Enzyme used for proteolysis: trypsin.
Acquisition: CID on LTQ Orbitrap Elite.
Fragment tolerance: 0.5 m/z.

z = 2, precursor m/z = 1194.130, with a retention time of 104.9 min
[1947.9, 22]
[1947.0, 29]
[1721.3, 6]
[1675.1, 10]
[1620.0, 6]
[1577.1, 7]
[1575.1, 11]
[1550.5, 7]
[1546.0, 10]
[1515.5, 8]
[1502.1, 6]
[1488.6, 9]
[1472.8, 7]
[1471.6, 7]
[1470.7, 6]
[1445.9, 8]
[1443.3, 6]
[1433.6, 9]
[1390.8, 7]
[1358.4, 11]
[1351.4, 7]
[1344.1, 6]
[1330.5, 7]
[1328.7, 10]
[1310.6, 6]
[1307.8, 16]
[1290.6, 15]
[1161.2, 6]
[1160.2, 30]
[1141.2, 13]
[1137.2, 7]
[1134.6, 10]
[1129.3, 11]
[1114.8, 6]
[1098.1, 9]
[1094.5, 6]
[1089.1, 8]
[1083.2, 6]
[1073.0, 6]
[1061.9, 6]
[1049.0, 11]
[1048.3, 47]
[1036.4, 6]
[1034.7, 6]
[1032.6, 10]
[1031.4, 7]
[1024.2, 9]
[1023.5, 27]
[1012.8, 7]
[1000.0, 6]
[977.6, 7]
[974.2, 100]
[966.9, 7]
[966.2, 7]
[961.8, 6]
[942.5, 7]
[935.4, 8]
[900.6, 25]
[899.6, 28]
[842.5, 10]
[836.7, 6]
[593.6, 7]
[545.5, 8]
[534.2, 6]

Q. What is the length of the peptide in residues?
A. 22 residues long.

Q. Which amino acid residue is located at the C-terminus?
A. Lysine, K.

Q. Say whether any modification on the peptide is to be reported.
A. No, none.

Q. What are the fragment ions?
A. y5 545.5; y8 +PTV 842.5; y9 +G 899.6; y10 +I 1012.8; y14 1445.9; y15 +E 1575.1; y18 +PQF 1947.0; y18²⁺ 974.2; y19²⁺ +V 1023.5; y20²⁺ +V 1073.0; b8 942.5; b10 +DG 1114.8; b13 +NFI 1488.6; b14 +G 1546.0; b13-H2O 1470.7; b13-NH3 1471.6; y18+i 1947.9

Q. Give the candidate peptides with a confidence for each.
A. EIVVPQFEDGNFIGPTVLADVK
Reliability: firm, 99%

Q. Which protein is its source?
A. methylmalonate-semialdehyde dehydrogenase (CoA acylating) (LOC543101, A0A3B6CDE3, Triticum aestivum), residues 388 to 409; the same sequence is also encoded elsewhere (other genes: 5).